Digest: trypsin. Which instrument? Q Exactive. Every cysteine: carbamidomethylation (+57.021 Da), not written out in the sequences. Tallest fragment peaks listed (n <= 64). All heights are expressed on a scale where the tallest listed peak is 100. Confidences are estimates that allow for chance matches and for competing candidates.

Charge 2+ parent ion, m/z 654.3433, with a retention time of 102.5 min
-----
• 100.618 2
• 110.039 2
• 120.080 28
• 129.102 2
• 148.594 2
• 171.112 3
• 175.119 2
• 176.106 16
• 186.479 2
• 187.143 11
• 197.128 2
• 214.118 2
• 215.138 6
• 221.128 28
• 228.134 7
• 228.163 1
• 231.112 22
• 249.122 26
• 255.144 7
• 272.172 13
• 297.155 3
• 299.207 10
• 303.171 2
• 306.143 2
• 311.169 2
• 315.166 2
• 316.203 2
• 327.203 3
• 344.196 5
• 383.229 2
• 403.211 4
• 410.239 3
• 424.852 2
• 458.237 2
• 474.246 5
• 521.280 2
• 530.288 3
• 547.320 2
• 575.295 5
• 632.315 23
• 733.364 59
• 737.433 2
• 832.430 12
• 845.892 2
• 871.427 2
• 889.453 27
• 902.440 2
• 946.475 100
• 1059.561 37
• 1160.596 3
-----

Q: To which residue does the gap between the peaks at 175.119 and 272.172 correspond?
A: The two peaks differ by 97.053; this matches proline (P), residue mass 97.053.

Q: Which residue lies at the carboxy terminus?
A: Arginine (R)

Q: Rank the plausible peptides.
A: FTIGGVTGTAMPR (firm, 99%)

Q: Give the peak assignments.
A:
| m/z | ion |
|---|---|
| 120.08 | F immonium |
| 171.11 | int IG |
| 175.12 | y1 |
| 187.14 | int TI-CO |
| 197.13 | int TI-H2O |
| 214.12 | int GGV |
| 215.14 | int TI |
| 221.13 | a2 |
| 228.13 | int IGG |
| 231.11 | b2-H2O |
| 249.12 | b2 |
| 255.14 | y2-NH3 |
| 272.17 | y2 |
| 315.17 | int GGVT |
| 327.20 | int IGGV |
| 344.20 | b3-H2O |
| 403.21 | y3 |
| 458.24 | b5-H2O |
| 474.25 | y4 |
| 521.28 | y11-H2O 2+ |
| 530.29 | y11 2+ |
| 575.30 | y5 |
| 632.32 | y6 |
| 733.36 | y7 |
| 832.43 | y8 |
| 889.45 | y9 |
| 946.48 | y10 |
| 1059.56 | y11 |
| 1160.60 | y12 |

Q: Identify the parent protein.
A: Ribosomal protein L7/L12 (ECC02_006777, A0A7J6Y0L3, Trypanosoma cruzi), residues 20 to 32 (not unique: other genes encoding it, 4).

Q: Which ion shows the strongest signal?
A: What appears at m/z 946.475 is y10, namely the last 10 residues (GGVTGTAMPR), charge 1+.